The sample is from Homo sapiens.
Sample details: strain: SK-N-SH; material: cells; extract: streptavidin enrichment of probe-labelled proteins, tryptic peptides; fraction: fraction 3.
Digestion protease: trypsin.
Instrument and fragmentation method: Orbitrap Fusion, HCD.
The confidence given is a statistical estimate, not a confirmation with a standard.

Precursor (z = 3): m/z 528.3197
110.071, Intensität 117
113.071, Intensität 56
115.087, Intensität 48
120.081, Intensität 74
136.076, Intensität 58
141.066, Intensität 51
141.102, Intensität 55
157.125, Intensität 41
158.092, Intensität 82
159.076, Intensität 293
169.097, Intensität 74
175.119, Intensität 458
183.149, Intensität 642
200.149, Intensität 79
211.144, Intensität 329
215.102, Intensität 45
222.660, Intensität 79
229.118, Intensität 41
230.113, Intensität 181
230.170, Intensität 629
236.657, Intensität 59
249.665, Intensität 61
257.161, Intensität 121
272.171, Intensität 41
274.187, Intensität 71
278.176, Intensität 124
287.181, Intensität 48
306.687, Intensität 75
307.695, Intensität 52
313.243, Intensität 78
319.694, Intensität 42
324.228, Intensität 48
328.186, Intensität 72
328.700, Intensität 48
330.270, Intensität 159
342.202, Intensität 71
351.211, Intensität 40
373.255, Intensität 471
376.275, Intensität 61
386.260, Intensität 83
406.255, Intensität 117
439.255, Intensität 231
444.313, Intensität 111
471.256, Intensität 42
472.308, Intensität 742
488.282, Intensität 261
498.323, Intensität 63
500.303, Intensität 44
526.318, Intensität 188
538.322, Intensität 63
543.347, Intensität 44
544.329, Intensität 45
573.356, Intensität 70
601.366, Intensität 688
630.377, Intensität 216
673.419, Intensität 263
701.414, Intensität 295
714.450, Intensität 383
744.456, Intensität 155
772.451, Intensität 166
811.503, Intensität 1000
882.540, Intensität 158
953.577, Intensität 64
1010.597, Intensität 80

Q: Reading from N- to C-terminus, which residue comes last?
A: Arginine (R)

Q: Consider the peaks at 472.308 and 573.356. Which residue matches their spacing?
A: The gap equals 101.048 and corresponds to threonine (T), which has a residue mass of 101.048.

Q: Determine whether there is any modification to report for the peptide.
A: Yes, namely a TMT 6/10/11-plex tag on K2.

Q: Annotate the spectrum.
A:
- y1, 175.119
- y2, 274.187
- y3, 373.255
- y4, 488.282
- y5, 601.366
- y6, 714.450
- y7, 811.503
- y7++, 406.255
- y8, 882.540
- y9, 953.577
- y10, 1010.597
- b2, 472.308
- b2++, 236.657
- b3, 573.356
- b3++, 287.181
- b4, 630.377
- b5, 701.414
- b5++, 351.211
- b6, 772.451
- y1-NH3, 158.092
- y2-NH3, 257.161
- y4-NH3, 471.256
- b3-H2O++, 278.176
- b4-H2O++, 306.687
- b5-H2O++, 342.202
- a2, 444.313
- a5, 673.419
- a6, 744.456
- int(TG-H2O), 141.066
- int(AP-CO), 141.102
- int(TG), 159.076
- int(AP), 169.097
- int(PI-CO), 183.149
- int(PI), 211.144
- int(DV), 215.102
- int(ID), 229.118
- int(TGA), 230.113
- int(PII), 324.228
- int(IDV), 328.186
- int(PIID), 439.255
- int(PIIDV), 538.322
- cleaved tag, 230.170

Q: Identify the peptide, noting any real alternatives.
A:
1. NK[TMT6plex]TGAAPIIDVVR, 99%

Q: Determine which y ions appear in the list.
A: y1, y2, y3, y4, y5, y6, y7, y8, y9 and y10.